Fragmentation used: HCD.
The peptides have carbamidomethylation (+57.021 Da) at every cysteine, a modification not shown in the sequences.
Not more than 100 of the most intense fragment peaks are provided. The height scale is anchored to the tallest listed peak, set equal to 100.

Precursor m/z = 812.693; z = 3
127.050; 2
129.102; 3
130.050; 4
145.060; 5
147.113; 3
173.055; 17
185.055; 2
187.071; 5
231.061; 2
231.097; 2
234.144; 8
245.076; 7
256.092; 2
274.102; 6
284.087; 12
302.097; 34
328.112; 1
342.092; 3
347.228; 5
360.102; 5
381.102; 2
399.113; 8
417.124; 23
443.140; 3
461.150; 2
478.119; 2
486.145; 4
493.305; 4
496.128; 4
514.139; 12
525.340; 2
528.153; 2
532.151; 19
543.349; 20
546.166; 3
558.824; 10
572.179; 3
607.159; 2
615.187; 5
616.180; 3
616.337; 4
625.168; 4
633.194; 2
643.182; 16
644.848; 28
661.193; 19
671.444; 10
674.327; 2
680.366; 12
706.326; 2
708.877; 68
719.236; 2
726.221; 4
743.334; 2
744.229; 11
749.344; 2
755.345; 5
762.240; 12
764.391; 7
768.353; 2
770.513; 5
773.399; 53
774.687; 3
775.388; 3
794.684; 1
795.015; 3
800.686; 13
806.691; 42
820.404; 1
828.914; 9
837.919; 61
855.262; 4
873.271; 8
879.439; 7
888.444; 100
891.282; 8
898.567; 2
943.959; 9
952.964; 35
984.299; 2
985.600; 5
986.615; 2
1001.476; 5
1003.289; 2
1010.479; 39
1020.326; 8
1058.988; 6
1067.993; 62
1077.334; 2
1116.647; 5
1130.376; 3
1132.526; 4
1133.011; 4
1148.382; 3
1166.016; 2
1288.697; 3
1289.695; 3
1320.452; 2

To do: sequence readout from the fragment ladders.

Precursor neutral mass is 2435.057 Da (m/z 812.693, charge state 3+).

y ladder, starting at 19.018 for water plus a proton, read from the C-terminus:
y1 147.113: +128.095 = K
y2 234.144: +87.031 = S
y3 347.228: +113.084 = L/I
y5 543.349: +196.121 = a gap that could be P + V
y6 671.444: +128.095 = K
y7 770.513: +99.069 = V
y8 898.567: +128.054 = Q
y9 985.600: +87.033 = S
y10 1116.647: +131.047 = M
y12 1288.697: +172.050 = a gap that could be D + G
Remainder from the last y ion to MH+: 1147.37 = an unassigned stretch

b-ion series, N-terminus onward, starting at 1.007 (a proton):
b2 173.055: +172.048 = a gap that could be D + G
b3 302.097: +129.042 = E
b4 417.124: +115.027 = D
b5 532.151: +115.027 = D
b6 661.193: +129.042 = E
b7 762.240: +101.047 = T
b8 891.282: +129.042 = E
b9 1020.326: +129.044 = E
b? 1148.382: +128.056 = a gap that could be Q, or A + G

Reading, N- to C-terminus: [172.048]EDDETEE[128.056][172.050]MSQVK[196.121]LSK (unresolved stretches are given as masses). Read L as L or I.

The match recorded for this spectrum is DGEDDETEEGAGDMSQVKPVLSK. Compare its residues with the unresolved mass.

172.048 Da is DG, whose residues add up to 172.048.
128.056 Da is GA, whose residues add up to 128.059.
172.050 Da is GD, whose residues add up to 172.048.
196.121 Da is PV, whose residues add up to 196.121.
The whole peptide comes to 2435.065 Da, against 2435.057 measured.

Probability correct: 0.99
Interpreted peaks:
y1-H2O+	129.102
a2+	145.060
y1+	147.113
b2+	173.055
int. GE	187.071
int. DD	231.061
int. ET	231.097
y2+	234.144
int. ED	245.076
a3+	274.102
b3-H2O+	284.087
b3+	302.097
int. EDD-H2O	342.092
y3+	347.228
int. EDD	360.102
b4-H2O+	399.113
b4+	417.124
int. DDET	461.150
y9++	493.305
b5-H2O+	514.139
y5-H2O+	525.340
b5+	532.151
y5+	543.349
y10++	558.824
y11++	616.337
a6+	633.194
b6-H2O+	643.182
y12++	644.848
b6+	661.193
y6+	671.444
y13++	680.366
y14++	708.877
b7-H2O+	744.229
y21+++	755.345
b7+	762.240
y15-H2O++	764.391
y7+	770.513
y15++	773.399
precursor-H2O+++	806.691
y16-H2O++	828.914
y16++	837.919
b8-H2O+	873.271
y17-H2O++	879.439
y17++	888.444
b8+	891.282
y8+	898.567
y18-H2O++	943.959
y18++	952.964
y9+	985.600
y19-H2O++	1001.476
y19++	1010.479
b9+	1020.326
y20-H2O++	1058.988
y20++	1067.993
y10+	1116.647
b11-H2O+	1130.376
b11+	1148.382
y12+	1288.697
y12+ 13C	1289.695